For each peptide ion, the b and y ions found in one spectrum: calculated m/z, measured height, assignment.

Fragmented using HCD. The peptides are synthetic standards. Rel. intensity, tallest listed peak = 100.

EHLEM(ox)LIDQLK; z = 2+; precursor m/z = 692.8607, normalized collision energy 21
147.113 : 28 y1 | 260.197 : 19 y2 | 267.109 : 100 b2 | 380.193 : 51 b3 | 388.255 : 34 y3
503.282 : 61 y4 | 509.235 : 19 b4 | 559.810 : 5 y9^2+ | 563.266 : 4 b9^2+ | 616.366 : 28 y5
619.808 : 4 b10^2+ | 628.339 : 40 y10^2+ | 656.271 : 8 b5 | 729.451 : 24 y6 | 769.355 : 12 b6
876.486 : 29 y7 | 882.439 : 27 b7 | 997.466 : 19 b8 | 1005.529 : 58 y8 | 1118.613 : 91 y9
1125.525 : 10 b9 | 1238.609 : 15 b10

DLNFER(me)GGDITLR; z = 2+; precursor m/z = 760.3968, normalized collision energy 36
175.119 : 57 y1 | 229.118 : 22 b2 | 288.203 : 3 y2 | 343.161 : 26 b3 | 389.251 : 4 y3
451.264 : 27 y8^2+ | 490.230 : 6 b4 | 502.335 : 76 y4 | 674.383 : 5 y6 | 702.883 : 88 y12^2+
731.405 : 51 y7 | 903.432 : 5 b8 | 1018.459 : 100 b9 | 1131.543 : 11 b10 | 1232.591 : 15 b11
1345.675 : 4 b12

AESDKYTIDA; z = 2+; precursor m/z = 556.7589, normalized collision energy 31
201.087 : 82 b2 | 205.082 : 100 y2 | 288.119 : 6 b3 | 318.166 : 5 y3 | 398.180 : 2 b7^2+
403.146 : 4 b4 | 512.235 : 3 b9^2+ | 531.241 : 9 b5 | 582.277 : 3 y5 | 694.304 : 18 b6
710.372 : 6 y6 | 795.352 : 47 b7 | 825.399 : 7 y7 | 908.436 : 23 b8 | 912.431 : 55 y8
1023.463 : 12 b9 | 1041.474 : 2 y9

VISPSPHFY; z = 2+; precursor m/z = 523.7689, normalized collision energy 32
182.081 : 42 y1 | 213.160 : 66 b2 | 300.192 : 16 b3 | 325.650 : 2 y5^2+ | 329.150 : 12 y2
374.177 : 50 y6^2+ | 417.693 : 8 y7^2+ | 466.208 : 34 y3 | 474.235 : 5 y8^2+ | 563.261 : 74 y4
650.293 : 21 y5 | 747.346 : 42 y6 | 834.378 : 100 y7 | 947.462 : 7 y8

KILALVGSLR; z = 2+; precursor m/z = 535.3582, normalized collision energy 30
175.119 : 4 y1 | 242.186 : 13 b2 | 355.270 : 10 b3 | 375.235 : 1 y3 | 426.307 : 7 b4
432.257 : 19 y4 | 531.325 : 23 y5 | 539.392 : 6 b5 | 638.460 : 5 b6 | 644.409 : 24 y6
715.446 : 43 y7 | 828.530 : 100 y8 | 941.614 : 30 y9

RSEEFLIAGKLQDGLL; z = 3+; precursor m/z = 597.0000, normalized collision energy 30
132.102 : 46 y1 | 245.186 : 7 y2 | 325.151 : 3 b5^2+ | 373.183 : 2 b3 | 381.693 : 9 b6^2+
438.235 : 4 b7^2+ | 457.769 : 1 y9^2+ | 473.753 : 2 b8^2+ | 502.226 : 17 b4 | 545.293 : 3 y5
622.854 : 4 b11^2+ | 649.294 : 59 b5 | 658.377 : 2 y6 | 686.883 : 10 b12^2+ | 744.396 : 6 b13^2+
762.378 : 100 b6 | 772.907 : 13 b14^2+ | 786.472 : 3 y7 | 829.449 : 5 b15^2+ | 843.493 : 24 y8
875.462 : 46 b7 | 914.531 : 28 y9 | 946.499 : 18 b8 | 1003.521 : 6 b9 | 1027.615 : 7 y10
1131.616 : 1 b10

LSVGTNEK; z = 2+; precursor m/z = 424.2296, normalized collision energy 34
147.113 : 40 y1 | 201.123 : 58 b2 | 276.155 : 23 y2 | 390.198 : 24 y3 | 491.246 : 21 y4
548.267 : 100 y5 | 647.336 : 69 y6 | 734.368 : 96 y7

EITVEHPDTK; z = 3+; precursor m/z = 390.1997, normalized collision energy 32
147.113 : 23 y1 | 230.624 : 8 y4^2+ | 243.134 : 1 b2 | 248.160 : 100 y2 | 299.153 : 11 y5^2+
363.187 : 11 y3 | 363.674 : 10 y6^2+ | 413.209 : 11 y7^2+ | 460.240 : 96 y4 | 463.733 : 10 y8^2+
597.299 : 17 y5 | 709.352 : 4 b6 | 726.342 : 32 y6 | 825.410 : 3 y7 | 926.458 : 1 y8

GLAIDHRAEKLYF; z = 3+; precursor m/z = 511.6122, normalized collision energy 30
166.086 : 39 y1 | 171.113 : 41 b2 | 242.150 : 17 b3 | 329.150 : 27 y2 | 442.234 : 2 y3
463.758 : 3 y7^2+ | 470.261 : 1 b5 | 532.288 : 50 y8^2+ | 546.301 : 4 b10^2+ | 570.329 : 4 y4
589.801 : 27 y9^2+ | 602.844 : 5 b11^2+ | 646.343 : 32 y10^2+ | 681.862 : 100 y11^2+ | 684.375 : 5 b12^2+
738.404 : 1 y12^2+ | 926.509 : 1 y7 | 1178.595 : 2 y9

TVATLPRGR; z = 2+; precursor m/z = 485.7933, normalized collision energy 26
201.123 : 1 b2 | 385.735 : 1 y7^2+ | 485.294 : 8 y4 | 486.292 : 100 b5 | 770.463 : 1 y7

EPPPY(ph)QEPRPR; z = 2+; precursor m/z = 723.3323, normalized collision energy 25
175.119 : 1 y1 | 227.103 : 7 b2 | 272.172 : 8 y2 | 324.155 : 2 b3 | 525.326 : 17 y4
561.758 : 3 y8^2+ | 610.285 : 100 y9^2+ | 654.368 : 5 y5 | 658.811 : 46 y10^2+ | 782.427 : 3 y6
792.296 : 2 b6 | 921.339 : 2 b7 | 1122.509 : 11 y8 | 1219.562 : 22 y9

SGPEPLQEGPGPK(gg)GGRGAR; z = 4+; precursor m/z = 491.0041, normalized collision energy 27
145.061 : 7 b2 | 175.119 : 2 y1 | 242.114 : 6 b3 | 304.842 : 3 y8^3+ | 323.849 : 1 y9^3+
356.200 : 39 y10^3+ | 371.156 : 15 b4 | 375.207 : 20 y11^3+ | 418.222 : 3 y12^3+ | 456.760 : 20 y8^2+
460.908 : 4 y13^3+ | 468.209 : 4 b5 | 485.270 : 27 y9^2+ | 498.603 : 2 y14^3+ | 530.953 : 100 y15^3+
533.797 : 95 y10^2+ | 562.308 : 87 y11^2+ | 573.968 : 3 y16^3+ | 581.293 : 10 b6 | 606.319 : 12 y17^3+
626.829 : 61 y12^2+ | 690.858 : 27 y13^2+ | 709.352 : 6 b7 | 747.400 : 9 y14^2+ | 795.927 : 15 y15^2+
860.448 : 1 y16^2+ | 895.416 : 2 b9

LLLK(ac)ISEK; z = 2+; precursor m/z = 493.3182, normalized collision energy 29
147.113 : 3 y1 | 227.175 : 33 b2 | 276.155 : 2 y2 | 340.259 : 3 b3 | 363.187 : 11 y3
380.234 : 15 y6^2+ | 436.776 : 8 y7^2+ | 476.271 : 17 y4 | 510.365 : 3 b4 | 646.377 : 31 y5
759.461 : 100 y6 | 872.545 : 21 y7

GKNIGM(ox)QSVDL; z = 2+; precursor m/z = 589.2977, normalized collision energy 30
132.102 : 29 y1 | 186.124 : 19 b2 | 247.129 : 100 y2 | 300.167 : 6 b3 | 413.251 : 29 b4
416.703 : 12 b8^2+ | 470.272 : 6 b5 | 523.750 : 9 b10^2+ | 617.308 : 9 b6 | 745.366 : 16 b7
832.398 : 21 b8 | 931.467 : 38 b9 | 1046.494 : 26 b10